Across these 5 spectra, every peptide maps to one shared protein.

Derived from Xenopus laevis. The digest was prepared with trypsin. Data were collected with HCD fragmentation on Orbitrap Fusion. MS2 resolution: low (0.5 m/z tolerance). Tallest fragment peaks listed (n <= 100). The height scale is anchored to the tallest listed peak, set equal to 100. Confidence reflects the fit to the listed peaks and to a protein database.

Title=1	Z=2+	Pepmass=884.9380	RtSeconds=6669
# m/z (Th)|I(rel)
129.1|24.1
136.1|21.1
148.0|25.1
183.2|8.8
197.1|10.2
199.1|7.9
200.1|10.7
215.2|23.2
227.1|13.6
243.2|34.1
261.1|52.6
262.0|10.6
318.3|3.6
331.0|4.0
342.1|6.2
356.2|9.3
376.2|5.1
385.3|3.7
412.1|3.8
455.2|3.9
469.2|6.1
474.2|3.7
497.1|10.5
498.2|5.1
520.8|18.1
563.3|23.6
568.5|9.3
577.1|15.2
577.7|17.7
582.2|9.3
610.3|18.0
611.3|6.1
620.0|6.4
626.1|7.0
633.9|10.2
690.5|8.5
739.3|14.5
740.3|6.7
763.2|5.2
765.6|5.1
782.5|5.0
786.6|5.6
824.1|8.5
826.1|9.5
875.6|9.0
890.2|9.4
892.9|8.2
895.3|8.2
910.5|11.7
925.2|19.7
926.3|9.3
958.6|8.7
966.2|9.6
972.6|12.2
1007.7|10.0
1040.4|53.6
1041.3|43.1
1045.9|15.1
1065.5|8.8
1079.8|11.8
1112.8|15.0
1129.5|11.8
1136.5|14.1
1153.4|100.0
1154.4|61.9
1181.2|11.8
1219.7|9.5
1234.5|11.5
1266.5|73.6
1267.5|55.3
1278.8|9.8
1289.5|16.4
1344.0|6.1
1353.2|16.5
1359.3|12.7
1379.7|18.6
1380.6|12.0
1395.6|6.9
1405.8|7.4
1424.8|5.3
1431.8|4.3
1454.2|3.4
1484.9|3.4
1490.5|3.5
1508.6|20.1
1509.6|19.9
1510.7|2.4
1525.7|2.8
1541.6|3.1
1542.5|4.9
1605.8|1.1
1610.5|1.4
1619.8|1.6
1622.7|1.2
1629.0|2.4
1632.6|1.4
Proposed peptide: LDMHLEGEDLLLEIE
Assignment confidence: near certain
Fragment matches:
* 148.0 = y1
* 261.1 = y2
* 342.1 = b3-H2O
* 469.2 = a4
* 497.1 = b4
* 520.8 = b9^2
* 582.2 = a5
* 610.3 = b5
* 611.3 = b5 iso1
* 633.9 = b11^2
* 690.5 = b12^2
* 739.3 = b6
* 740.3 = b6 iso1
* 925.2 = b8
* 926.3 = b8 iso1
* 1040.4 = b9
* 1041.3 = b9 iso1
* 1153.4 = b10
* 1154.4 = b10 iso1
* 1266.5 = b11
* 1267.5 = b11 iso1
* 1379.7 = b12
* 1380.6 = b12 iso1
* 1490.5 = b13-H2O
* 1508.6 = b13
* 1509.6 = b13 iso1

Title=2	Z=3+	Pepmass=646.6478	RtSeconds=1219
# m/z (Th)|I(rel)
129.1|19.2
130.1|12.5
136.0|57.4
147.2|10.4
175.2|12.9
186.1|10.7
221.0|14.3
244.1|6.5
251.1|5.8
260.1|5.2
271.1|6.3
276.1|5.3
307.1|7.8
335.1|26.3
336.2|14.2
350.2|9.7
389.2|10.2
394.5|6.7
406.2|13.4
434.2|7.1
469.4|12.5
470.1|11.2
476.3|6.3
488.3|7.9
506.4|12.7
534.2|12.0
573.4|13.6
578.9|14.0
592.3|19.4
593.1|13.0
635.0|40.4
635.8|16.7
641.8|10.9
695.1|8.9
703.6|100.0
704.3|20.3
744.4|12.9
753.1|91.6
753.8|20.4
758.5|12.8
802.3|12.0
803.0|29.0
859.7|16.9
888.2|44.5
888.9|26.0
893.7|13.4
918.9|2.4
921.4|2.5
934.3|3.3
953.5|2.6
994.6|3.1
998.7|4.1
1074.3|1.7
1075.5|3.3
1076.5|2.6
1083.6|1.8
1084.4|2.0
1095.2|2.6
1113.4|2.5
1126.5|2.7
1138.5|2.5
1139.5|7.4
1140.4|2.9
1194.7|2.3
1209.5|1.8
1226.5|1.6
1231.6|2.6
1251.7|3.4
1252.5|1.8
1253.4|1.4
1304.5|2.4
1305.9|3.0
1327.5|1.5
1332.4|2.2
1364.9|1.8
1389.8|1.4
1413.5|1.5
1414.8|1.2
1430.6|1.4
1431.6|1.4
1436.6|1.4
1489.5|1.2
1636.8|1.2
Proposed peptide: YGNVVHLYERDCSVQR
Assignment confidence: near certain
Fragment matches:
* 136.0 = Y immonium
* 175.2 = y1
* 221.0 = b2
* 307.1 = a3
* 335.1 = b3
* 406.2 = a4
* 434.2 = b4
* 469.4 = y11^3
* 573.4 = y14^3
* 592.3 = y5
* 635.0 = y10^2
* 703.6 = y11^2
* 753.1 = y12^2
* 802.3 = y13^2
* 859.7 = y14^2
* 888.2 = y15^2
* 1075.5 = b9
* 1076.5 = b9 iso1
* 1138.5 = y9-NH3
* 1231.6 = b10

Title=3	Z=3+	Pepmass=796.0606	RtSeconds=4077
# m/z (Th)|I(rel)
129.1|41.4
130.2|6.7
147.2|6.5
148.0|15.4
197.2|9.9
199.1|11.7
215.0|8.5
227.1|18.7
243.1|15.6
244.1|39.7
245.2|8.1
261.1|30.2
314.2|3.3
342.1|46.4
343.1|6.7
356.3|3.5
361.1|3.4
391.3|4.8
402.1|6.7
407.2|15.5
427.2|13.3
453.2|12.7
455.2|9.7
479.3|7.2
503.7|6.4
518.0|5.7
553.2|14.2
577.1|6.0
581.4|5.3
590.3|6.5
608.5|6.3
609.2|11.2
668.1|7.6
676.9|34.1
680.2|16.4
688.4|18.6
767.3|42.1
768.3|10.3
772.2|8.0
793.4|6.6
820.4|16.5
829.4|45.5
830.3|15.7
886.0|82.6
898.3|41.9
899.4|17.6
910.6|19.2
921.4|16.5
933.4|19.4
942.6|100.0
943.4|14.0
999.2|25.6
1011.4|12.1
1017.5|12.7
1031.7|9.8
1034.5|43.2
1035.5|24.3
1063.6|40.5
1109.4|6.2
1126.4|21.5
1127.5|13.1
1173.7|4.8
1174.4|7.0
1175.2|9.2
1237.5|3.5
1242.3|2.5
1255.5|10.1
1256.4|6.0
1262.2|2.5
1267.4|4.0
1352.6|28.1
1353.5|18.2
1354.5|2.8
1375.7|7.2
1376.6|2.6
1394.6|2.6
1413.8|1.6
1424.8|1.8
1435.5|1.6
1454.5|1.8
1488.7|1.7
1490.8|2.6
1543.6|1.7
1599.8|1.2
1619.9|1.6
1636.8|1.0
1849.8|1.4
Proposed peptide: LKGKYDDITPEDIMSAAMYPK
Assignment confidence: near certain
Fragment matches:
* 129.1 = y1-H2O
* 147.2 = y1
* 227.1 = y2-NH3
* 244.1 = y2
* 407.2 = y3
* 427.2 = b4
* 518.0 = b9^2
* 590.3 = b5
* 609.2 = y5
* 676.9 = y12^2
* 680.2 = y6
* 688.4 = b12^2
* 767.3 = y7
* 768.3 = y7 iso1
* 820.4 = b7
* 898.3 = y8
* 899.4 = y8 iso1
* 933.4 = b8
* 1011.4 = y9
* 1017.5 = b9-NH3
* 1034.5 = b9
* 1035.5 = b9 iso1
* 1109.4 = y10-NH3
* 1126.4 = y10
* 1127.5 = y10 iso1
* 1237.5 = y11-H2O
* 1255.5 = y11
* 1256.4 = y11 iso1
* 1352.6 = y12
* 1353.5 = y12 iso1
* 1375.7 = b12
* 1376.6 = b12 iso1
* 1488.7 = b13

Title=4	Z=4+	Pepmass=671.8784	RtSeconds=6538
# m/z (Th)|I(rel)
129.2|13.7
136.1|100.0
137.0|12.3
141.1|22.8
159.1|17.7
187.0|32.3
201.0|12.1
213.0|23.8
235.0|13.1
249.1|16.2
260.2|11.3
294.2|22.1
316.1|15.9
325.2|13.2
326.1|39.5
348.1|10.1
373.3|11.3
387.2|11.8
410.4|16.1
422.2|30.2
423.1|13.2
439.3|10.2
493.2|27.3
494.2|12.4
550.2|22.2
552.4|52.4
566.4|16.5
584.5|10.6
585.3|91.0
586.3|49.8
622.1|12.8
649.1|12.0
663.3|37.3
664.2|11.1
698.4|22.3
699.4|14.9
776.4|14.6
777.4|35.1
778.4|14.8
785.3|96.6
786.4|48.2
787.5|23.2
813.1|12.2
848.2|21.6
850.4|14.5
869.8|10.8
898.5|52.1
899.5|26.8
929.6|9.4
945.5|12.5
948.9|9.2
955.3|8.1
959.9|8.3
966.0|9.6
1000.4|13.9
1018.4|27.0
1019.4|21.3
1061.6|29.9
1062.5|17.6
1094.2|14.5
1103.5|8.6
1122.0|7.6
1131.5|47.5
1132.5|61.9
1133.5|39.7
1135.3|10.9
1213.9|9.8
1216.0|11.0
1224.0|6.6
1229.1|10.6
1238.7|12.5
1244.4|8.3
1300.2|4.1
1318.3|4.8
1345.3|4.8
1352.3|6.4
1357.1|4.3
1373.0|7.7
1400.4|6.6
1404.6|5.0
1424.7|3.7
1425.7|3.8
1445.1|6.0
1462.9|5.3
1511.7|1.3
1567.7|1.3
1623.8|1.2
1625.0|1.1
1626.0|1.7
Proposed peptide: ADEAYLIGKGLPPVQAYLSIPDIIK
Assignment confidence: near certain
Fragment matches:
* 136.1 = Y immonium
* 159.1 = a2
* 187.0 = b2
* 260.2 = y2
* 316.1 = b3
* 373.3 = y3
* 387.2 = b4
* 550.2 = b5
* 566.4 = b11^2
* 585.3 = y5
* 663.3 = b13^2 or b6
* 698.4 = y6
* 776.4 = b7
* 777.4 = y14^2
* 785.3 = y7
* 786.4 = y7 iso1
* 898.5 = y8
* 899.5 = y8 iso1
* 955.3 = y18^2
* 1000.4 = b10-H2O
* 1018.4 = b10
* 1019.4 = b10 iso1
* 1061.6 = y9
* 1062.5 = y9 iso1
* 1103.5 = a11
* 1131.5 = b11
* 1132.5 = y10
* 1133.5 = y10 iso1
* 1424.7 = b14
* 1425.7 = b14 iso1
* 1623.8 = b16
* 1625.0 = b16 iso1

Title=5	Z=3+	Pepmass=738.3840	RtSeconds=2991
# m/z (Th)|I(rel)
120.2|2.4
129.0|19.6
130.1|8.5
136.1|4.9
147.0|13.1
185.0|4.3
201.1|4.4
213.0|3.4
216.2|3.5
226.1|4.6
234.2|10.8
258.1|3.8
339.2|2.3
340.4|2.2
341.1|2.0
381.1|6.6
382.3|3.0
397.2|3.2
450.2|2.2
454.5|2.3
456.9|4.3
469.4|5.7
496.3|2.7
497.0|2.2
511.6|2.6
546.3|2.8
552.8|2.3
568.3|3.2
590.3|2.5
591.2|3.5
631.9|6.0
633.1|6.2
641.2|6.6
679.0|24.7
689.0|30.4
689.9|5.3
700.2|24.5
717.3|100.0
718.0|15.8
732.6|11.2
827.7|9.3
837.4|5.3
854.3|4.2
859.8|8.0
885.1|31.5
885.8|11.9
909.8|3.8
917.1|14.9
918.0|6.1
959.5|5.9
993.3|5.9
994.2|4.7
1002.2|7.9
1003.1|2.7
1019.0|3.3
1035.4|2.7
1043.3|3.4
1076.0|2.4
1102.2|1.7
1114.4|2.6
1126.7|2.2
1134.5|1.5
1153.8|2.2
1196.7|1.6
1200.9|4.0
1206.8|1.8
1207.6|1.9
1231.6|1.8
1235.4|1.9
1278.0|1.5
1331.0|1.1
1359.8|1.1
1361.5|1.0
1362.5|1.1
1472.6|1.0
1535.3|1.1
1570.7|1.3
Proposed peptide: DLPRIEGRPGATLPPM(+15.99)DFSK
Assignment confidence: near certain
Fragment matches:
* 120.2 = F immonium
* 129.0 = y1-H2O
* 147.0 = y1
* 201.1 = a2
* 234.2 = y2
* 381.1 = y3
* 469.4 = b8^2
* 496.3 = y4
* 546.3 = b10^2
* 590.3 = y11^2
* 689.0 = b13^2
* 700.2 = y19^3
* 717.3 = y13^2
* 732.6 = p-H2O^3
* 837.4 = y7
* 917.1 = b17^2
* 993.3 = y18^2

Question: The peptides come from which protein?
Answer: Pyruvate carboxylase (pc.L, A0A974D4L2).

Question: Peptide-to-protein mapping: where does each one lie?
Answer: ADEAYLIGKGLPPVQAYLSIPDIIK (80-104), YGNVVHLYERDCSVQR (254-269), DLPRIEGRPGATLPPMDFSK (970-989), LKGKYDDITPEDIMSAAMYPK (994-1014), LDMHLEGEDLLLEIE (1163-1177).

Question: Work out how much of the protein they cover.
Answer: 97 of its 1177 residues (8%).